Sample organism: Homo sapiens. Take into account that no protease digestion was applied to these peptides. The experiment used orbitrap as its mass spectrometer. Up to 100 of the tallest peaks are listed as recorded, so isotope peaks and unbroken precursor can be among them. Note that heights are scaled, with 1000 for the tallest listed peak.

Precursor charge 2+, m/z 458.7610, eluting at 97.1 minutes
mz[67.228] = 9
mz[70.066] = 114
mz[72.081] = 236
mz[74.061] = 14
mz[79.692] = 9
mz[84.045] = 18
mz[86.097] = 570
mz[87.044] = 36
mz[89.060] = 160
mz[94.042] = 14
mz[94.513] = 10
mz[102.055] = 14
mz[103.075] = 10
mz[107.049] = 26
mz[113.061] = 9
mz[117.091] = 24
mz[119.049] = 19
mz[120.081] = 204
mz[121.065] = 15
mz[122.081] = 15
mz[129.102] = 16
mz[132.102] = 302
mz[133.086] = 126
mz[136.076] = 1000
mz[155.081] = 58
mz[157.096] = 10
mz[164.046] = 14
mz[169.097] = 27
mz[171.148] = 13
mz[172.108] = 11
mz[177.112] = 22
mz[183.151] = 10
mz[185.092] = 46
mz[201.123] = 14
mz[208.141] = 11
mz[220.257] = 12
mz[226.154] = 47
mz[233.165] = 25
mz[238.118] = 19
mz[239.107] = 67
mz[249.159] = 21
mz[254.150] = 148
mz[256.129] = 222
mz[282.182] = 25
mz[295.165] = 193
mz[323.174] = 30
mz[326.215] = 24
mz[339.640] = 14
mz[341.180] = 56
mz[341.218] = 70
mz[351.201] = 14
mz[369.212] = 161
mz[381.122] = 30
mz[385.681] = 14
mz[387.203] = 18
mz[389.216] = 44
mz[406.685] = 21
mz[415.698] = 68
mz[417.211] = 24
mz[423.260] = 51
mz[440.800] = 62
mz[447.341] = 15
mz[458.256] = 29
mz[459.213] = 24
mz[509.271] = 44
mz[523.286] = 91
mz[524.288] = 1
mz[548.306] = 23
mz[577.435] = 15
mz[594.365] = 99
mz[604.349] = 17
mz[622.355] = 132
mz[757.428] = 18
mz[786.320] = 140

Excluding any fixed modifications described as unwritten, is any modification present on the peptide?
No reportable modification.

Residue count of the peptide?
Residues: 9.

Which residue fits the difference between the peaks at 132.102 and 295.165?
That is a gap of 163.063, so it matches tyrosine (Y) (residue mass 163.063).

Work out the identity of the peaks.
70.066 is imm P, 72.081 is imm V, 86.097 is imm L/I, 132.102 is y1, 136.076 is imm Y, 155.081 is internal-PG, 157.096 is a2, 169.097 is internal-PA, 185.092 is b2, 238.118 is b3-H2O, 254.150 is internal-PGV, 256.129 is b3, 282.182 is internal-PAL, 295.165 is y2, 341.218 is a4, 351.201 is b4-H2O, 369.212 is b4, 417.211 is internal-PGVY, 523.286 is b6, 524.288 is b6 M+1, 548.306 is y5, 604.349 is b7-H2O, 622.355 is b7

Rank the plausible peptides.
SPALPGVYL
Certainty: 99%